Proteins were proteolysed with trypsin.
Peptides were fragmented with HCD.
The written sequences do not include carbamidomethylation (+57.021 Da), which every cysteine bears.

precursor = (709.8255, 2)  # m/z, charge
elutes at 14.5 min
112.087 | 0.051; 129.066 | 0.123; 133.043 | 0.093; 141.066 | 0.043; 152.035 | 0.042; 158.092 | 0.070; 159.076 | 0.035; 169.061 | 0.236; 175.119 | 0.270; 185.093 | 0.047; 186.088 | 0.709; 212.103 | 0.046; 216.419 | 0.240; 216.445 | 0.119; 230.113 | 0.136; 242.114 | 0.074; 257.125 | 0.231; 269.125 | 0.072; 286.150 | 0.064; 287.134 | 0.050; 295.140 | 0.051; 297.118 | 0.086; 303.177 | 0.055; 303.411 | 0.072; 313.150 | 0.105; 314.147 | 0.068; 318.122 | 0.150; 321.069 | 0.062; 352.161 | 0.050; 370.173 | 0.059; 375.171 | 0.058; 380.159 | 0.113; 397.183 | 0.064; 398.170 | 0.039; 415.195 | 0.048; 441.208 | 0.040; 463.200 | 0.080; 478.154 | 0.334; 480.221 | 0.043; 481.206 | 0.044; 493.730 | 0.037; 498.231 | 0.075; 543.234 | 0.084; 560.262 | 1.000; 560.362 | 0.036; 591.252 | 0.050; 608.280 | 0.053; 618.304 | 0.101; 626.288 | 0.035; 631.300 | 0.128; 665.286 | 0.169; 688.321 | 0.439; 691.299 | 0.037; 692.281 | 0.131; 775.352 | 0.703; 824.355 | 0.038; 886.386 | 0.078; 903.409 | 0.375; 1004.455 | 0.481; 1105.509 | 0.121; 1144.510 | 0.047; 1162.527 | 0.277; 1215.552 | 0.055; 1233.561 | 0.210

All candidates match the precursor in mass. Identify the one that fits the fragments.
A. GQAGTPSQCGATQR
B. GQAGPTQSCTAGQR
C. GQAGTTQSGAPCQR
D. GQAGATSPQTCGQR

Option: C; peptide: GQAGTTQSGAPCQR. b and y ions matched: 10 for A, 8 for B, 15 for C and 8 for D.

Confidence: 99%
Ion assignments:
- 175.119: y1
- 303.177: y2
- 560.262: y4
- 631.300: y5
- 688.321: y6
- 775.352: y7
- 903.409: y8
- 1004.455: y9
- 1105.509: y10
- 1162.527: y11
- 1233.561: y12
- 186.088: b2
- 257.125: b3
- 314.147: b4
- 415.195: b5
- 286.150: y2-17
- 543.234: y4-17
- 886.386: y8-17
- 493.730: y9-18^2+
- 1144.510: y11-18
- 1215.552: y12-18
- 608.280: y12-18^2+
- 169.061: b2-17
- 297.118: b4-17
- 397.183: b5-18
- 398.170: b5-17
- 498.231: b6-18
- 626.288: b7-18
- 158.092: a2
- 129.066: internal AG
- 141.066: internal GT-18
- 159.076: internal GT
- 212.103: internal TQ-18
- 230.113: internal TQ
- 313.150: internal SGAP
- 112.087: imm R-17
- 133.043: imm C(cam)